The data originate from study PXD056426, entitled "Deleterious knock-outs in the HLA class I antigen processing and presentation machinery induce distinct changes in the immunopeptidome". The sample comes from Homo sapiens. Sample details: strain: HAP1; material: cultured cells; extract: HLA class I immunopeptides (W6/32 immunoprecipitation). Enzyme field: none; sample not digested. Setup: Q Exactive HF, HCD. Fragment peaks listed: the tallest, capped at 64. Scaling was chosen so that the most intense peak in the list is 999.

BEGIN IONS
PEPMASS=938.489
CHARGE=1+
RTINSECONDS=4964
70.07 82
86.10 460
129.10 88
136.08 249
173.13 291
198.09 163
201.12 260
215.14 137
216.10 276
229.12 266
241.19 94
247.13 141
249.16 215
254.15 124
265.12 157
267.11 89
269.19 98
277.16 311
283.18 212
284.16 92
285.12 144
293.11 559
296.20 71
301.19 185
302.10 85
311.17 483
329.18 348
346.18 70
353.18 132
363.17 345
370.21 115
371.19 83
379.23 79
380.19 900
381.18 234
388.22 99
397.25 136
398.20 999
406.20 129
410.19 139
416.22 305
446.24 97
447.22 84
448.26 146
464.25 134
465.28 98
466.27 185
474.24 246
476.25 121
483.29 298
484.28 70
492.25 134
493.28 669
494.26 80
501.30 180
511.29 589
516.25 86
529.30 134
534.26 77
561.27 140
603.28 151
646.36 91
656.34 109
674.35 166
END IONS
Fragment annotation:
247.13	y2
410.19	y3
201.12	b2
416.22	b5
529.30	b6
229.12	y2-H2O
398.20	b5-H2O
511.29	b6-H2O
674.35	b7-H2O
173.13	a2
388.22	a5
501.30	a6
198.09	internal GGT-H2O
216.10	internal GGT
329.18	internal IGGT
406.20	internal LYE
86.10	imm(L/I)
136.08	imm(Y)
Ranking: {"SIGGTLYEV": "highly likely, 95%"}
Theoretical neutral mass: 937.4757 Da | Intensity explained: 38% | Bond coverage: 4 of 8 | From protein: S1 RNA-binding domain-containing protein 1 (SRBD1, Q8N5C6) | Position in protein: 842-850 | Neutral mass: 937.482 Da